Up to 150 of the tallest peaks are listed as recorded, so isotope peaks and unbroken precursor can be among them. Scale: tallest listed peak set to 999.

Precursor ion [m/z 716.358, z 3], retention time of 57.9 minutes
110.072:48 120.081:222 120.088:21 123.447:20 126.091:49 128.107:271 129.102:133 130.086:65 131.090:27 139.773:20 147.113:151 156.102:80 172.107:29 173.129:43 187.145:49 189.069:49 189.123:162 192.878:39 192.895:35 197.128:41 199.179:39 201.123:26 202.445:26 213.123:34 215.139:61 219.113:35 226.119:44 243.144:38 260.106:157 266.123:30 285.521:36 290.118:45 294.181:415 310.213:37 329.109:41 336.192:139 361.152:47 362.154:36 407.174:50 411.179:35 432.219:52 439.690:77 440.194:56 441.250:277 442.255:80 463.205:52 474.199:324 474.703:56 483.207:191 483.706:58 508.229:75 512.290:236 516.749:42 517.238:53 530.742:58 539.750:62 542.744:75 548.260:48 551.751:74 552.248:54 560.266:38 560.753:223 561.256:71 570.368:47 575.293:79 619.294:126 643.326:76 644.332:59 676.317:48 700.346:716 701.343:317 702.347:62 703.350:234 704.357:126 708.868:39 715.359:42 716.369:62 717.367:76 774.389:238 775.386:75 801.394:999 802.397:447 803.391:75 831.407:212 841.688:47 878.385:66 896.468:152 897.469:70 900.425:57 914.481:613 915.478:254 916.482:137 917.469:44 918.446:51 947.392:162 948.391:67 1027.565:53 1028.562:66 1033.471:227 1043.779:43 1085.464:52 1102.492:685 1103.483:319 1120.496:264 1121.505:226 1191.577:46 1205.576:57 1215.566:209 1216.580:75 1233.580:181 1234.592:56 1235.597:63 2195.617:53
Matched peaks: 110.07: imm. H, 120.08: imm. F, 128.11: a1, 129.10: y1-H2O, 130.09: y1-NH3, 147.11: y1, 156.10: b1, 173.13: int SL-CO, 187.15: int LT-CO, 189.07: int GM, 197.13: int LT-H2O, 201.12: int SL, 213.12: b2, 215.14: int LT, 219.11: int AF, 226.12: int PQ, 260.11: int GMA, 266.12: int QH, 290.12: int TGM, 294.18: y2, 361.15: int TGMA, 407.17: int GMAF, 441.25: y3, 442.26: y3 M+1, 508.23: b10-H2O²⁺, 512.29: y4, 517.24: b10²⁺, 551.75: b11-H2O²⁺, 552.25: b11-H2O²⁺ M+1, 560.75: b11²⁺, 561.26: b11²⁺ M+1, 575.29: b5, 619.29: int PQHQAG, 643.33: y5, 644.33: y5 M+1, 700.35: y6, 701.34: y6 M+1, 702.35: y6 M+2, 703.35: b6, 704.36: b6 M+1, 774.39: b7, 775.39: b7 M+1, 801.39: y7, 802.40: y7 M+1, 831.41: b8, 896.47: y8-H2O, 897.47: y8-H2O M+1, 900.43: b9-H2O, 914.48: y8, 915.48: y8 M+1, 916.48: y8 M+2, 918.45: b9, 1027.57: y9, 1028.56: y9 M+1, 1033.47: b10, 1102.49: b11-H2O, 1120.50: b11, 1121.51: b11 M+1, 1215.57: b12-H2O, 1216.58: b12-H2O M+1, 1233.58: b12, 1234.59: b12 M+1, 1235.60: b12 M+2
Proposed sequence: [Acetyl]-IGPQHQAGSDSLLTGMAFFK
Estimated probability: 0.99
Monoisotopic mass: 2146.0517 Da
Bond coverage: 17 of 19
Protein match: CCR4-NOT transcription complex subunit 7 (CNOT7, Q9UIV1)
Location: 221-240
Protein's organism: Homo sapiens
Observed mass: 2146.052 Da

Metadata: The specimen is from Homo sapiens. The proteins underwent trypsin digestion. The method of fragmentation was HCD.